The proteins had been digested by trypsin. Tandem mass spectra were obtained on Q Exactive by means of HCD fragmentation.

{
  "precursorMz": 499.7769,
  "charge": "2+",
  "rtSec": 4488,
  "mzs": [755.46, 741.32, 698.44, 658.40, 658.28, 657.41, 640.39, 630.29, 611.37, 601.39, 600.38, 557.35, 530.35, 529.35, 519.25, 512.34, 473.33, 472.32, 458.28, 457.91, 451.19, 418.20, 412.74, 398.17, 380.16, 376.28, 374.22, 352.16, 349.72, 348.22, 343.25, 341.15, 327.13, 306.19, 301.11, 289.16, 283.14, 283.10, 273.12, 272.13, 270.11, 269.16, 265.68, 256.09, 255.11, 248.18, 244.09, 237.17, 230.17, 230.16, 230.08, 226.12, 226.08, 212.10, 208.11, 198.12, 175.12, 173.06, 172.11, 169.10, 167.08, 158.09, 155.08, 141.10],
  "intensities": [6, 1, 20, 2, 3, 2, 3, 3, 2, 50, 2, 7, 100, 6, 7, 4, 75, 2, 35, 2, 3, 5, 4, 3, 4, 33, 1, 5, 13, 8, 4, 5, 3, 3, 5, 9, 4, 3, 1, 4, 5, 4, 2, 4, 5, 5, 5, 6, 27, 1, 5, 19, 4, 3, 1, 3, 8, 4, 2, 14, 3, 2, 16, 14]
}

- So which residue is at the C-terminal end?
  The residue is lysine (K).

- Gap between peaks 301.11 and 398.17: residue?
  The spacing of 97.06 matches proline (P), whose residue mass is 97.05.

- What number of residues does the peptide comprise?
  Its length is 9 residues.

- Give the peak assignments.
  y1 +K(tmt) at 376.28; y2 +P at 473.33; y3 +G at 530.35; y4 +A at 601.39; y5 +P at 698.44; y5^2 at 349.72; y6 +G at 755.46; b2 +GD at 173.06; b3 +A at 244.09; b4 +G at 301.11; b5 +P at 398.17; y3-H2O at 512.34; b3-H2O at 226.08; b4-H2O at 283.10; b5-H2O at 380.16; b6-H2O at 451.19; a4 at 273.12; int PA-CO at 141.10; int GP at 155.08; int PA at 169.10; int AGP at 226.12; int GPAG at 283.14; int DAGP at 341.15; whole tag at 230.17

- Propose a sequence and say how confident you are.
  - GDAGPAGPK(tmt)	99%

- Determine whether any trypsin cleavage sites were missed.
  It has none.

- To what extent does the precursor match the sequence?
  Calculated m/z: 499.7771; error: -0.3 ppm.

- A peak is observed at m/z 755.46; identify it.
  m/z 755.46: y6, the last 6 residues (GPAGPK), charge 1+.